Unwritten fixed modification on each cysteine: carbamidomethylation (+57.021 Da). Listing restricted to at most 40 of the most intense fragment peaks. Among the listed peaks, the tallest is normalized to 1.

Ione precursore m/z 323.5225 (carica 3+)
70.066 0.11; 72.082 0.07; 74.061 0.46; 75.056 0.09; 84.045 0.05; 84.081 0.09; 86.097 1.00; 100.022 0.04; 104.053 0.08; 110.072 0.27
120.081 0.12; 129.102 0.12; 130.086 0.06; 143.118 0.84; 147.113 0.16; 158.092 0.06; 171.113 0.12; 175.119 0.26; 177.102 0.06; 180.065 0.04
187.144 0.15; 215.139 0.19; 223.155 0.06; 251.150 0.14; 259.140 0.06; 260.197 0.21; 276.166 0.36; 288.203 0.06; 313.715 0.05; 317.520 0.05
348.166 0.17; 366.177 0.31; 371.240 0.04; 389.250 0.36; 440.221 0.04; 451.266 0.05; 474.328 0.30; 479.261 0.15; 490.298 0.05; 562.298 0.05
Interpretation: HLDLTLTR (firm)
Modified residues: none
Chemical formula: C42H73N13O13
Calculated monoisotopic mass: 967.5451 Da
Matched intensity: 61%
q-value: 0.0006
Measured neutral mass: 967.546 Da
Order not shown by the fragments: H1-L2
Peak annotations:
70.066 0.11 <unknown>; 72.082 0.07 <unknown>; 74.061 0.46 <Imm-T>; 75.056 0.09 <unknown>; 84.045 0.05 <unknown>; 84.081 0.09 <unknown>; 86.097 1.00 <Imm-L/I>; 100.022 0.04 <unknown>; 104.053 0.08 <unknown>; 110.072 0.27 <Imm-H>
120.081 0.12 <unknown>; 129.102 0.12 <unknown>; 130.086 0.06 <unknown>; 143.118 0.84 <unknown>; 147.113 0.16 <unknown>; 158.092 0.06 <y1-NH3>; 171.113 0.12 <unknown>; 175.119 0.26 <y1>; 177.102 0.06 <unknown>; 180.065 0.04 <unknown>
187.144 0.15 <int(LT-CO)>; 215.139 0.19 <int(LT)>; 223.155 0.06 <a2>; 251.150 0.14 <b2>; 259.140 0.06 <y2-NH3>; 260.197 0.21 <unknown>; 276.166 0.36 <y2>; 288.203 0.06 <unknown>; 313.715 0.05 <unknown>; 317.520 0.05 <precursor-H2O^3+>
348.166 0.17 <b3-H2O>; 366.177 0.31 <b3>; 371.240 0.04 <y3-H2O>; 389.250 0.36 <y3>; 440.221 0.04 <unknown>; 451.266 0.05 <a4>; 474.328 0.30 <unknown>; 479.261 0.15 <b4>; 490.298 0.05 <y4>; 562.298 0.05 <b5-H2O>

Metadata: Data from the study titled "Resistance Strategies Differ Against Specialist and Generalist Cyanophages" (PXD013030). Conditions of this sample: organism: Synechococcus; treatment: cyanophage infection. Protease used: trypsin. These are HCD spectra acquired on Q Exactive.